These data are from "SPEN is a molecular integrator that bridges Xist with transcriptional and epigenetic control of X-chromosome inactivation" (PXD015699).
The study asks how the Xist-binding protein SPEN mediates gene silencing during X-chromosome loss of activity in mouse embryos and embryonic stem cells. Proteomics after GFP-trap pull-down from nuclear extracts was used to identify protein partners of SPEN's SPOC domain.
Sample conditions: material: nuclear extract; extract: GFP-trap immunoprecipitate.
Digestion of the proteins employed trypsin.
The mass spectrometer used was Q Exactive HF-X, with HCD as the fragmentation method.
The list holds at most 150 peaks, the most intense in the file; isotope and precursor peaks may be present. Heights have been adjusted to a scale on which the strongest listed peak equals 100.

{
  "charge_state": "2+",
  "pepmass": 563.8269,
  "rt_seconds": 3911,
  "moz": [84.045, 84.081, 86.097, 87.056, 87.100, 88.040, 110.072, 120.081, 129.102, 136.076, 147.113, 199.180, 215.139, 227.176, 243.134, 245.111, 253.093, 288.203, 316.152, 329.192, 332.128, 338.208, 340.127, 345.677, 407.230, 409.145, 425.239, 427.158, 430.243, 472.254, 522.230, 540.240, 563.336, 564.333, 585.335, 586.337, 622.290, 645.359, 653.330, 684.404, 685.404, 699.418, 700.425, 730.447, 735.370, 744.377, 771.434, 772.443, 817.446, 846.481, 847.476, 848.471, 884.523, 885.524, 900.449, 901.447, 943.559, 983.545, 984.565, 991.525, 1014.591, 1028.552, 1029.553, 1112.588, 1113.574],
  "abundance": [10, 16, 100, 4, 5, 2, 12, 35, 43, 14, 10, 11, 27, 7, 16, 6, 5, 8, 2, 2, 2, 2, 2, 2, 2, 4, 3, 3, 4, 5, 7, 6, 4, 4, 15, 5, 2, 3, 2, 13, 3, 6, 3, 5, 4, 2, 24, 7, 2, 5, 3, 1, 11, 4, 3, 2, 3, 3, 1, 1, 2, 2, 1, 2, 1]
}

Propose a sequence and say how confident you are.
ELLSVLRAPE
Estimated confidence: 0.99

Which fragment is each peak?
84.05 Imm-E-18, 86.10 Imm-L/I, 87.10 Imm-L/I+i, 199.18 int LL-28, 215.14 a2, 227.18 int LL, 243.13 b2, 245.11 y2, 316.15 y3, 338.21 b3-18, 425.24 b4-18, 472.25 y4, 585.34 y5, 586.34 y5+i, 684.40 y6, 685.40 y6+i, 771.43 y7, 772.44 y7+i, 884.52 y8, 885.52 y8+i

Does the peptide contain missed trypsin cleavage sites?
Uncut after R7; total 1.

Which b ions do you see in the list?
b2.

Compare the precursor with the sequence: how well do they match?
Theoretical m/z 563.8270; mass error -0.1 ppm.